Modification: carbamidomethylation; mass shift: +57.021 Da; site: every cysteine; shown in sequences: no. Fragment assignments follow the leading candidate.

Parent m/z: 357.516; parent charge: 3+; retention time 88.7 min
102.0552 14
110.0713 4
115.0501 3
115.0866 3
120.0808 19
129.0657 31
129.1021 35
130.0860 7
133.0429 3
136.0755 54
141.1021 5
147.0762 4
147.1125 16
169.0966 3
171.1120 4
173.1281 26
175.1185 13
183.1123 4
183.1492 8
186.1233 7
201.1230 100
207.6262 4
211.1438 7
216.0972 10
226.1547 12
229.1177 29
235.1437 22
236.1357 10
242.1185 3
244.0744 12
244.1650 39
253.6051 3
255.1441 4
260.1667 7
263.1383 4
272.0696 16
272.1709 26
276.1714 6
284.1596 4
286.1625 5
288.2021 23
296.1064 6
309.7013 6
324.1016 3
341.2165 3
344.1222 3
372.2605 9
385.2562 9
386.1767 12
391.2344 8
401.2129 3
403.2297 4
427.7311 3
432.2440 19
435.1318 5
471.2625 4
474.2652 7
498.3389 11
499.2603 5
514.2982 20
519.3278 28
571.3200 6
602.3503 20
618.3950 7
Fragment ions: {"y(1) +K": 147.1125, "y(2) +P": 244.1650, "y(3) +K": 372.2605, "y(4) +F": 519.3278, "y(4)^2+": 260.1667, "y(5) +V": 618.3950, "y(5)^2+": 309.7013, "y(6)^2+ +Y": 391.2344, "y(1)-H2O": 129.1021, "y(1)-NH3": 130.0860, "y(2)-H2O": 226.1547, "b(2)-H2O": 272.0696, "b(3)-H2O": 435.1318, "a(1)": 102.0552, "F immonium": 120.0808, "C(cam) immonium": 133.0429, "Y immonium": 136.0755}
Plausible peptides:
1) ECYVFKPK, probability 0.99
PTMs: only the fixed ones | Chemical formula: C50H75N11O13S | Intensity explained: 35% | Cleavages seen: 6 of 7 | Organism: Homo sapiens | Observed mass: 1069.526 Da | Residues the ladder does not order: E1-C2

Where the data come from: The specimen is from Homo sapiens. The peptides result from digestion with trypsin. Peptide fragmentation: HCD.